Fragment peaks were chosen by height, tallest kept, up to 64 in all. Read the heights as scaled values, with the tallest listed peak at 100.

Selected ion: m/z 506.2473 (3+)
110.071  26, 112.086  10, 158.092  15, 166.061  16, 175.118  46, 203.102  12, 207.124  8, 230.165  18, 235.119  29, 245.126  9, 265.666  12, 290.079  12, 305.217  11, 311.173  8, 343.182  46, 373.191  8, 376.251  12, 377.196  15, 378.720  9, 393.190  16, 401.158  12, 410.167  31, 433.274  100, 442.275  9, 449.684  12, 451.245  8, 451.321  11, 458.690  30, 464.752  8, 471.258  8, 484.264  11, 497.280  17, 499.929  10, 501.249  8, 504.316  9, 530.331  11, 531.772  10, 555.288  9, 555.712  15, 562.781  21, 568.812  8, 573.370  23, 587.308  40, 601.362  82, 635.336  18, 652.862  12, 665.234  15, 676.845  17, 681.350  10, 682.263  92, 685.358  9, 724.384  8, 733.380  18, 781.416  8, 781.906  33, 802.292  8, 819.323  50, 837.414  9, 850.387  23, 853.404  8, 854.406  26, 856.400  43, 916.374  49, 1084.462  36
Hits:
  [TMTpro]-GAPAPHC[Carbamidomethyl]EMSR - very strong
Modified residues: a TMTpro tag on the N-terminus and carbamidomethylation on C7
Chemical formula: C56[13C]7H102N18[15N]2O19S2
Theoretical neutral mass: 1515.7247 Da
Share of listed intensity explained: 55%
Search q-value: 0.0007
Taxon: Homo sapiens
Neutral mass: 1515.720 Da
Residues the ladder does not order: G1-A2, P3-A4, C7-E8, M9-S10
Peak annotations: b(2) (433.274); y(5) (682.263); b(4) (601.362); y(6) (819.323); y(7) (916.374); y(1) (175.118); y(9) (1084.462); y(6)^2 (410.167); y(7)^2 (458.690); PH internal (235.119); imm. H (110.071); a(4) (573.370); b(8)^2 (562.781); y(3) (393.190); y(1)-NH3 (158.092); y(5)-NH3 (665.234); y(6)-H2O^2 (401.158); C[Carbamidomethyl]E internal (290.079); y(7)-H2O^2 (449.684); imm. R-NH3 (112.086); y(2)-NH3 (245.126); PH-CO internal (207.124); y(6)-NH3 (802.292)

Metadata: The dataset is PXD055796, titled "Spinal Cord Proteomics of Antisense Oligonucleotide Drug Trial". The biological source of the sample is Homo sapiens. enzyme=trypsin. Fragment spectra were generated by HCD and measured on Orbitrap Astral.